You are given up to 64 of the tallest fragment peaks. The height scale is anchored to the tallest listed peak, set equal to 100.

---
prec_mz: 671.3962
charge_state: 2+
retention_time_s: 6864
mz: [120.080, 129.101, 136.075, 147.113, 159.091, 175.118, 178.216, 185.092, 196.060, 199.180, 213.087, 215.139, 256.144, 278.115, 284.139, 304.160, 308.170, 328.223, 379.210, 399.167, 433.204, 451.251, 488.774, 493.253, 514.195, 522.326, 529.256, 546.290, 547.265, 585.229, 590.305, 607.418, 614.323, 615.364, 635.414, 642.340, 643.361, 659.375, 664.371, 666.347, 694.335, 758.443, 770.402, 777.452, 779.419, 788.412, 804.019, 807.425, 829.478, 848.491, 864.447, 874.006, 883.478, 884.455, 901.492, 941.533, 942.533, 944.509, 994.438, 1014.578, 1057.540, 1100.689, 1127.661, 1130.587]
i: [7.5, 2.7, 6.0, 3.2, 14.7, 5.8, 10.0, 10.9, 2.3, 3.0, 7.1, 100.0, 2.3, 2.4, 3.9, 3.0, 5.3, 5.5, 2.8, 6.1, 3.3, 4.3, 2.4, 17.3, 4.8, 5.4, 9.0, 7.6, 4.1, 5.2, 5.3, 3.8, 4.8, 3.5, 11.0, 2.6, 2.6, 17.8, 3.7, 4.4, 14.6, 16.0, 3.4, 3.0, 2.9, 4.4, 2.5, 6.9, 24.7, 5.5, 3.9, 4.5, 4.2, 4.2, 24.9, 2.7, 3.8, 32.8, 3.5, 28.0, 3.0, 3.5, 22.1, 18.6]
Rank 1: AVHANPPTLLLPV [99%]
Modified residues: none; Chemical formula: C63H104N16O16; Mass error: -2.8 ppm; Backbone bonds with an ion: 8 of 12; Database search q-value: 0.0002; From protein: Mannosyl-oligosaccharide glucosidase (MOGS, Q13724); Position in protein: 507-519; Termini: one end was not made by the enzyme
Explained peaks:
215.139 → y2
1014.578 → b10
901.492 → b9
1127.661 → b11
493.253 → b5
635.414 → int. PPTLLL
328.223 → y3
522.326 → int. PPTLL
590.305 → b6
308.170 → b3
788.412 → b8
451.251 → b9 2+
884.455 → b9-NH3
883.478 → b9-H2O
770.402 → b8-H2O
379.210 → b4

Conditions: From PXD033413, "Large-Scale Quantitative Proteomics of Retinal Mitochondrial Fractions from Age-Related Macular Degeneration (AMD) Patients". Organism of origin: Homo sapiens. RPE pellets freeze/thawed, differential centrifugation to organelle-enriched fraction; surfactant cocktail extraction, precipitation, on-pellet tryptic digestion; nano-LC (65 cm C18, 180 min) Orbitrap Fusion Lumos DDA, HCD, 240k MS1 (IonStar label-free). Conditions of this sample: material: retinal pigment epithelium, organelle-enriched fraction; clinical group: early AMD (Minnesota Grading System stage 2). Digestion of the proteins employed trypsin. Measured on Orbitrap Fusion Lumos.